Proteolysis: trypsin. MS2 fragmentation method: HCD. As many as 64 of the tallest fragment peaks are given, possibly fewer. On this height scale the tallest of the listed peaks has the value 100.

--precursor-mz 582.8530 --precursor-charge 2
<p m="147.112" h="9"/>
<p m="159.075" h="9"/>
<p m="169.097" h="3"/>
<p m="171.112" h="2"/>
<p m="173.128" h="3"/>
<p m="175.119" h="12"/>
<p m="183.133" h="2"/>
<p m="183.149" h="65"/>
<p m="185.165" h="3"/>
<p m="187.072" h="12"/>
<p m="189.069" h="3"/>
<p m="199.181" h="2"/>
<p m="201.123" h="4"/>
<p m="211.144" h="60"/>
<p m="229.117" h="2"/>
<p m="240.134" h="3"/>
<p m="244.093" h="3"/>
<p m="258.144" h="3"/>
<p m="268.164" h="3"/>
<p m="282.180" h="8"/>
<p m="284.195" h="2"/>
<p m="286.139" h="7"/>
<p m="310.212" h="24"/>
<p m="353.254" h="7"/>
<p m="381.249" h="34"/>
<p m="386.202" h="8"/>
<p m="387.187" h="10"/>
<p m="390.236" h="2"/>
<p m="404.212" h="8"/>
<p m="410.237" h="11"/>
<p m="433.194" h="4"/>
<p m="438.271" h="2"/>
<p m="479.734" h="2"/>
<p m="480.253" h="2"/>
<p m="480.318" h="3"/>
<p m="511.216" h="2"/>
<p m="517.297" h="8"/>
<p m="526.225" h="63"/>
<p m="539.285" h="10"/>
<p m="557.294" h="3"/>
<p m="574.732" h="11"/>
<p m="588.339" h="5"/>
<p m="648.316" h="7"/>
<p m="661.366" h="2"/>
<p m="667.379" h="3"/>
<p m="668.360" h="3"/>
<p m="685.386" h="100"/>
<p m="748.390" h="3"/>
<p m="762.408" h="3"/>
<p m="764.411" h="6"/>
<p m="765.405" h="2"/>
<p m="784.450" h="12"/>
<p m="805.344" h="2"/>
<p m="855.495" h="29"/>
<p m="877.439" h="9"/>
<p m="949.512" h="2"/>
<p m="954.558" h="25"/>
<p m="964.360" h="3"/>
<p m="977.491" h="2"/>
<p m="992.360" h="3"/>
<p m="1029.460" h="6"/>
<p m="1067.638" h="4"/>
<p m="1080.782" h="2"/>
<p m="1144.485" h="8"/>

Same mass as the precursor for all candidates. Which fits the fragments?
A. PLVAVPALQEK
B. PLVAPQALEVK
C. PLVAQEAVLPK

Chosen: A (PLVAVPALQEK). Looking at matched b and y ions, we get 13 for A, 8 for B and 8 for C.

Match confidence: 0.99
Assigned peaks: y1 (147.112), int(PA) (169.097), int(VA) (171.112), a2 (183.149), b2 (211.144), y2-H2O (258.144), int(AVP) (268.164), int(PAL) (282.180), int(LVA) (284.195), b3 (310.212), a4 (353.254), b4 (381.249), y3-H2O (386.202), y3-NH3 (387.187), y3 (404.212), int(PALQ) (410.237), b5 (480.318), y4 (517.297), int(PALQE) (539.285), y5 (588.339), y6-H2O (667.379), y6-NH3 (668.360), y6 (685.386), y7 (784.450), y8 (855.495), y9 (954.558), y10 (1067.638)